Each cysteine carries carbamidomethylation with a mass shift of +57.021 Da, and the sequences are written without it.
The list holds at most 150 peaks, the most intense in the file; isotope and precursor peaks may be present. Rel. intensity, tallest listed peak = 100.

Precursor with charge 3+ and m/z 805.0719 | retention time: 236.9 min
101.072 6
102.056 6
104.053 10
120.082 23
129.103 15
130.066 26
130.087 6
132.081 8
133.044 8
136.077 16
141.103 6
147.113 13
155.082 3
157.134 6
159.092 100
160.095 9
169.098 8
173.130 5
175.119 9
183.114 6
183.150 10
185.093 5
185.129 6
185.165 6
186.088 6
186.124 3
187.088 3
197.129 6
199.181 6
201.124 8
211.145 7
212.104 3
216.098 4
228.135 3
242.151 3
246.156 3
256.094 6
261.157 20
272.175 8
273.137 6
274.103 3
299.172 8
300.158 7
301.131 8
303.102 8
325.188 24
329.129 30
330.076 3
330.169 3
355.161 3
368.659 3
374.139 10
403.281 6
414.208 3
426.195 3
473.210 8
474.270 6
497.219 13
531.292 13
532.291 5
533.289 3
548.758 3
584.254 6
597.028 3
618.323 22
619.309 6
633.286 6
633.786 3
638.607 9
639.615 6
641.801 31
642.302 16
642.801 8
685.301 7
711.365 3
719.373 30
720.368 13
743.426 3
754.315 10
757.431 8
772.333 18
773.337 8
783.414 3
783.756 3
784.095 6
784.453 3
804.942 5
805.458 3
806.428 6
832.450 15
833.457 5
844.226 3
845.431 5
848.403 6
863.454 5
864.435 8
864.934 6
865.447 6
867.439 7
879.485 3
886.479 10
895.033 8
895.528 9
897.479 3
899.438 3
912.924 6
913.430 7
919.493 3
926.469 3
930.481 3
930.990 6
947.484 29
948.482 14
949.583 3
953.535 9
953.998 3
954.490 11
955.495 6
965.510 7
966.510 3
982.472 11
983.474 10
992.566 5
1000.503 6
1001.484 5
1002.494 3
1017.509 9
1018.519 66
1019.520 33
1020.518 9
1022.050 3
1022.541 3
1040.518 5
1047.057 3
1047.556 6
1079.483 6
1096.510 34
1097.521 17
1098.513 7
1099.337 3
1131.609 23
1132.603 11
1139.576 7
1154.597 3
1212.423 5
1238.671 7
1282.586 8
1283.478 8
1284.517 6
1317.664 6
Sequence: PACPASTSPLNWLADLTSGNVNK
Posterior probability: 99%
Modifications: only the fixed ones; Formula: C104H165N29O35S; Theoretical neutral mass: 2412.1744 Da; Share of listed intensity explained: 54%; Cleavages seen: 18 of 22; Protein match: Lysine-specific demethylase 3A (KDM3A, Q9Y4C1); Location: 812-834; Taxon: Homo sapiens; Measured neutral mass: 2412.194 Da
Peak annotations: y1-18 (129.103) | y1-17 (130.087) | imm(C(cam)) (133.044) | a2 (141.103) | y1 (147.113) | internal-LA-28 (157.134) | imm(W) (159.092) | imm(W) 13C (160.095) | b2 (169.098) | internal-PL-28 (183.150) | internal-SP (185.093) | internal-LA (185.129) | internal-PL (211.145) | internal-LN (228.135) | y2 (261.157) | internal-LAD (300.158) | a3 (301.131) | internal-PLN (325.188) | b3 (329.129) | internal-DLT (330.169) | y4 (474.270) | b5 (497.219) | y5 (531.292) | y5 13C (532.291) | b6 (584.254) | y6 (618.323) | b7 (685.301) | y7 (719.373) | b8-18 (754.315) | b8 (772.333) | b8 13C (773.337) | y8 (832.450) | y8 13C (833.457) | y9 (947.484) | y9 13C (948.482) | b10 (982.472) | b10 13C (983.474) | y10-18 (1000.503) | y10-17 (1001.484) | y10-17 13C (1002.494) | y10 (1018.519) | y10 13C (1019.520) | y10 13C2 (1020.518) | b11-17 (1079.483) | b11 (1096.510) | b11 13C (1097.521) | y11 (1131.609) | y11 13C (1132.603) | b12 (1282.586)

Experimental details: The specimen is from Homo sapiens. Experimental condition: material: cell line; clinical group: cervical cancer; strain: ME180C13. Peptides were produced with trypsin as the protease. Fragmentation by HCD.